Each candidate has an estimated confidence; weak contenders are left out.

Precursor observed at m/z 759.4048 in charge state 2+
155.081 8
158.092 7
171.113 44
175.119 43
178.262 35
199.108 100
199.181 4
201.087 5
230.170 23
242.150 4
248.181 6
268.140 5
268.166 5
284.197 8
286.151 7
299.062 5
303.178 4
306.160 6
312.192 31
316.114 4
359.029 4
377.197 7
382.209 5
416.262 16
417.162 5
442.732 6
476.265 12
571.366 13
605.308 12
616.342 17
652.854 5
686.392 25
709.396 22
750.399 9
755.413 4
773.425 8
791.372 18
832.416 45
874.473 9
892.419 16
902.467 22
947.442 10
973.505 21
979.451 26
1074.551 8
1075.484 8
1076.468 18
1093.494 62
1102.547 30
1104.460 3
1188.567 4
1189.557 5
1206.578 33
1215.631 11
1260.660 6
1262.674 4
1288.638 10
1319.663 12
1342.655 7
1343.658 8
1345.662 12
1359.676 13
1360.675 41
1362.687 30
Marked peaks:
158.09 → y1-NH3
175.12 → y1
230.17 → tag ion
286.15 → y2-NH3
303.18 → y2
416.26 → y3
417.16 → int. SEAE
442.73 → b5-H2O++
571.37 → b2
616.34 → y5
686.39 → b3
750.40 → precursor-H2O++
755.41 → b4-H2O
773.43 → b4
832.42 → y7
874.47 → a5
902.47 → b5
947.44 → y8
973.51 → b6
1074.55 → a7
1102.55 → b7
1215.63 → b8
Possible sequences:
1) (tmt)-LK(succ)DSEAELQR (90%)
PTMs: a TMT 6/10/11-plex tag on the N-terminus and succinylation on K2 | Share of listed intensity explained: 34% | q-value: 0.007 | Measured neutral mass: 1516.795 Da | Order not shown by the fragments: L1-K2

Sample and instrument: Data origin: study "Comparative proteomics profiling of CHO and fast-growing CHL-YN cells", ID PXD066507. Origin (species): Cricetulus griseus. Sample details: tmt channels: CHO-K1-IgG cells, CHL-YN-IgG cells, lung tissue (triplicates); fraction: 23. Protease for the digest: trypsin. Fragmentation: HCD; instrument: Orbitrap Fusion Lumos.